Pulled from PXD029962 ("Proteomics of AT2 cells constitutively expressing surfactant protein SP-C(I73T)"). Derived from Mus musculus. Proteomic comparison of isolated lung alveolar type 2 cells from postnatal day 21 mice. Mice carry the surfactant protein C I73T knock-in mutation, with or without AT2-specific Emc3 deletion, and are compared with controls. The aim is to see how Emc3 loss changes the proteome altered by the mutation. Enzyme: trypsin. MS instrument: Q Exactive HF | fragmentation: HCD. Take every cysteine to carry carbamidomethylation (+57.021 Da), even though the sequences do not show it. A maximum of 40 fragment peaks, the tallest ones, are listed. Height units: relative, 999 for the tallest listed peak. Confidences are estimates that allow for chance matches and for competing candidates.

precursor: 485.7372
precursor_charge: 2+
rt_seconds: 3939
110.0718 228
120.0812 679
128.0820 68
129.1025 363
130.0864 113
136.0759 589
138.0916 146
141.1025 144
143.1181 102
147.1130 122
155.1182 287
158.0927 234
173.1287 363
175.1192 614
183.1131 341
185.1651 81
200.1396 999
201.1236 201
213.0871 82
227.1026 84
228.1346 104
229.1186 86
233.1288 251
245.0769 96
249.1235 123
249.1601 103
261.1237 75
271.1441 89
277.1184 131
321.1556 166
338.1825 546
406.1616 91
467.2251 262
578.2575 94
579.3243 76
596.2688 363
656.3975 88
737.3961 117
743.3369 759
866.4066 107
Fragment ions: 200.1396 = a2, 743.3369 = y5, 120.0812 = immonium F, 175.1192 = y1, 136.0759 = immonium Y, 338.1825 = y2, 596.2688 = y4, 467.2251 = y3, 158.0927 = y1-NH3, 321.1556 = y2-NH3, 277.1184 = internal-FE, 249.1235 = internal-FE-CO, 228.1346 = b2, 578.2575 = y4-H2O, 406.1616 = internal-FEE
Sequence: NLFEEYR
Match probability: 0.99
Modified residues: none
Formula: C44H63N11O14
Precursor error: +4.4 ppm
Share of listed intensity explained: 60%
Organism: Mus musculus
Measured neutral mass: 969.460 Da
Order not shown by the fragments: N1-L2